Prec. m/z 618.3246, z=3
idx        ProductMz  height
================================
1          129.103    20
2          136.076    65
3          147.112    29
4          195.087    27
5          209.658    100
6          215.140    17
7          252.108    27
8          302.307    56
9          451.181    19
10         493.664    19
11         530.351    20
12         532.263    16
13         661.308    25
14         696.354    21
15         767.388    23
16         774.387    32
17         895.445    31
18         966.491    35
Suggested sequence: GHLSHELIAGAASYEAVK
Reliability: 99%
Close rivals: none
Mods: none | Molecular formula: C82H129N23O26 | Calculated mass: 1851.9479 Da | Mass error: +2.2 ppm | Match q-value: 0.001 | Order not shown by the fragments: G1-H2, L3-H5, G10-A11, S13-V17
Assignments:
y1 147.112
y6 696.354
y7 767.388
y9 895.445
y10 966.491
b2 195.087
b5 532.263
b6 661.308
b7 774.387
y1-18 129.103
internal ASYE 451.181
immonium Y 136.076

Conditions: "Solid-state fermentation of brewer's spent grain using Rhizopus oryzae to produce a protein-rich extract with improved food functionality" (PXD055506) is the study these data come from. Organisms in this study: Hordeum vulgare and Rhizopus arrhizus. Sample details: treatment: solid-state fermentation with Rhizopus oryzae; material: brewer's spent grain. Proteolysis was carried out with trypsin. The instrument in this experiment was Q Exactive HF; ions were fragmented by HCD.